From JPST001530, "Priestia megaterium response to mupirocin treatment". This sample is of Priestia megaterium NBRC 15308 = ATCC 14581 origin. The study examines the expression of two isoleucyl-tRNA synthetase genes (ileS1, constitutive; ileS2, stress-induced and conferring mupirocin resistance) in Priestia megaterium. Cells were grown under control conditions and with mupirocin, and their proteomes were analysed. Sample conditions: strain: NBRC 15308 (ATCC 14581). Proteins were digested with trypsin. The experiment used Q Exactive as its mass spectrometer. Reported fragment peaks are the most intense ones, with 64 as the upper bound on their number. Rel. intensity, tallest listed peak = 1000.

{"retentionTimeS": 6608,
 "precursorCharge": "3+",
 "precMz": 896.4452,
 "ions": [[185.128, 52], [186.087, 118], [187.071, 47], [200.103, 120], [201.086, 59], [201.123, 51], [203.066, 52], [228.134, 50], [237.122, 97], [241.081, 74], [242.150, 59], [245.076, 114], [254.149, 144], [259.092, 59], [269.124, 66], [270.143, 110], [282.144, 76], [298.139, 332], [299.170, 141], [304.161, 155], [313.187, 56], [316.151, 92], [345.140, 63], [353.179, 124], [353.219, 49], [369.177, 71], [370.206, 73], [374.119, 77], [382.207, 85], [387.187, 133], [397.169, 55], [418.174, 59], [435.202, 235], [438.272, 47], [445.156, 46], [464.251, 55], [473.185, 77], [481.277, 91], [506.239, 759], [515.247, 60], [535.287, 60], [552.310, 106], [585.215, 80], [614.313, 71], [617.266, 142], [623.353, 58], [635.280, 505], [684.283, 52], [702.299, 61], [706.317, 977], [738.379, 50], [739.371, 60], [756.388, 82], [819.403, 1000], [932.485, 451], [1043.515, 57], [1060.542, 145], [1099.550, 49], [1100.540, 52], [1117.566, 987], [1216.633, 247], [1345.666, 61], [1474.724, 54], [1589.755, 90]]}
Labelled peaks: internal-IA at 185.128, internal-GQ at 186.087, internal-AD at 187.071, internal-AQ at 200.103, internal-AE at 201.086, internal-SI at 201.123, b2 at 203.066, internal-QV at 228.134, internal-EE-H2O at 241.081, internal-QL at 242.150, internal-DE at 245.076, internal-EE at 259.092, b3-H2O at 298.139, internal-AQV at 299.170, y2 at 304.161, internal-IAQ at 313.187, b3 at 316.151, internal-SAAD at 345.140, b4-H2O at 369.177, internal-AQVA at 370.206, internal-DEE at 374.119, b4 at 387.187, y3-NH3 at 418.174, y3 at 435.202, internal-ADEE at 445.156, internal-DEEV at 473.185, y4 at 506.239, b5 at 515.247, b6 at 614.313, y5-H2O at 617.266, y5 at 635.280, y6 at 706.317, b8-H2O at 738.379, b8 at 756.388, y7 at 819.403, y8 at 932.485, y9-NH3 at 1043.515, y9 at 1060.542, y10-H2O at 1099.550, y10-NH3 at 1100.540, y10 at 1117.566, y11 at 1216.633, y12 at 1345.666, y13 at 1474.724, y14 at 1589.755
Best hit: DSIAQVAAISAADEEVGQLIAEAMER
Reliability: 0.99
Not ruled out: -
Molecular formula: C112H187N31O43S | Mass error: +0.7 ppm | Intensity explained: 85% | Bond coverage: 19 of 25 | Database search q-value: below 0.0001 | Protein match: Chaperonin GroEL (groL, A0A0B6APH8) | Taxon: Priestia megaterium | Precursor neutral mass: 2686.314 Da | Order taken from the database: D1-S2, I9-A12, E25-R26